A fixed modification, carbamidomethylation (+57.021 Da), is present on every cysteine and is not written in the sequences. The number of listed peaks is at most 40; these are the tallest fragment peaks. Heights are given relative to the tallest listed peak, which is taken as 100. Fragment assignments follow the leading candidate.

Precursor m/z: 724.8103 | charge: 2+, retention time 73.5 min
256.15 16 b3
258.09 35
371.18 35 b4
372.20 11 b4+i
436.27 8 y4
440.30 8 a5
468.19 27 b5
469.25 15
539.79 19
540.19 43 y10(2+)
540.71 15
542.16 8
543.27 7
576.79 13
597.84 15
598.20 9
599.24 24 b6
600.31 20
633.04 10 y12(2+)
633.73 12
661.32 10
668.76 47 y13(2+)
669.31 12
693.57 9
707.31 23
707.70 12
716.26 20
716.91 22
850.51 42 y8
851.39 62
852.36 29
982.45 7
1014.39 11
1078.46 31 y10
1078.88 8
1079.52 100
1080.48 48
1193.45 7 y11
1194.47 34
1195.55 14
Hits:
1. [Acetyl]-AAADPMPADMAAM[Oxidation]K - 0.60
2. [Acetyl]-AAADPMPADM[Oxidation]AAMK - 0.35
Source protein: Small ribosomal subunit protein uS10 domain-containing protein (AB1Y20_010731, A0AB34ITM2) | Protein's organism: Prymnesium parvum | Observed mass: 1447.606 Da

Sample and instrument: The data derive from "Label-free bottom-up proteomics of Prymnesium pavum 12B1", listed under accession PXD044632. The origin of the sample is Prymnesium parvum. Recorded for this sample: strain: 12B1; material: lyophilized cell pellet; extract: tryptic peptides (urea/SDS lysate). Peptides were produced with trypsin as the protease. Instrument and fragmentation method: Orbitrap Fusion, CID. Expect fragment mass errors of up to 0.5 m/z.